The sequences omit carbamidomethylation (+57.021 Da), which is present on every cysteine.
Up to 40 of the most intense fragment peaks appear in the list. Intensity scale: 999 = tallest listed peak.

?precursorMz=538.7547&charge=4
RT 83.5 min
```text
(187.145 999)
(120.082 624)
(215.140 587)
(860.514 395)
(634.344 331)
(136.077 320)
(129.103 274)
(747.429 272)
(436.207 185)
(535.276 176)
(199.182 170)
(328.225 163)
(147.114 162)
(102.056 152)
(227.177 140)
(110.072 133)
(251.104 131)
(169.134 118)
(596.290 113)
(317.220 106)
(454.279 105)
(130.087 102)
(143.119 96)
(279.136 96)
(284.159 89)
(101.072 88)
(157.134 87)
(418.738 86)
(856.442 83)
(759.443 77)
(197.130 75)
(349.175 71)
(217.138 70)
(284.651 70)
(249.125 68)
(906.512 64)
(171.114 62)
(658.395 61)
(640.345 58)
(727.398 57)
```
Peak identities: 147.114: y1+ +K, 317.220: y3+ +GL, 454.279: y4+ +H, 727.398: y6+ +CL, 856.442: y7+ +E, 129.103: y1-H2O+, 130.087: y1-NH3+, 596.290: b5-NH3+, 101.072: a1+, 102.056: imm(E), 110.072: imm(H), 120.082: imm(F), 136.077: imm(Y)
Best hit: QCKPVFEDYEECLHGLK
Probability correct: 90%
Explained intensity: 33%; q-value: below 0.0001; Source protein: NADH dehydrogenase [ubiquinone] iron-sulfur protein 5 (CAALFM_C303340CA, A0A1D8PJR3); Observed mass: 2150.990 Da

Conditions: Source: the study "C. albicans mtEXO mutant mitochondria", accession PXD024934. Material from Candida albicans was analysed. Sample details: material: isolated mitochondria; extract: FASP trypsin digest. enzyme=trypsin. Precursors were fragmented using HCD; instrument: LTQ Orbitrap Elite.